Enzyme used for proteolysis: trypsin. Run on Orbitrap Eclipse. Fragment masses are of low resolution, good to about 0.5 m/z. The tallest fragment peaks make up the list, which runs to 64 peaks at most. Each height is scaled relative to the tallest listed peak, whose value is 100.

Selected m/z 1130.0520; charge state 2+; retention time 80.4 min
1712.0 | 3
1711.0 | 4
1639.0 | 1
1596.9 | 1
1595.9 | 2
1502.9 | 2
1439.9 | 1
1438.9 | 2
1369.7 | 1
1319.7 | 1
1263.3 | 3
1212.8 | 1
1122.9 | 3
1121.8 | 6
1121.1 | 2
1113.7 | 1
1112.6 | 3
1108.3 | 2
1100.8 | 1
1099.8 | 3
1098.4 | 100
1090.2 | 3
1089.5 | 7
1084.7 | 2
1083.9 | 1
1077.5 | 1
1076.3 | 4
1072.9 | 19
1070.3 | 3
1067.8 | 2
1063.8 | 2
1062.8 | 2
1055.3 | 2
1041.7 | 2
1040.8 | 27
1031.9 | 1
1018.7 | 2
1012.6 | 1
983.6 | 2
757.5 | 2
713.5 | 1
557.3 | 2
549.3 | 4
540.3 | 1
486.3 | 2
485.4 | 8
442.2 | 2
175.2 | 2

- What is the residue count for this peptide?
  Residue count: 19.

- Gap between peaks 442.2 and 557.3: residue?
  Between the peaks lies a gap of 115.1, matching aspartate (D), for which the residue mass is 115.0.

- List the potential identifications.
  1. DGLRDVTPEEQELLDM[+15.9949]INR (very strong, 99%)

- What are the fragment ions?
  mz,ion
175.2,y1
442.2,b4
540.3,b5-NH3
549.3,y4
557.3,b5
757.5,b7
983.6,b9
1072.9,y18^2
1112.6,b10
1113.7,b10+i
1121.1,prec-H2O^2
1369.7,b12
1595.9,b14
1596.9,b14+i
1711.0,b15
1712.0,b15+i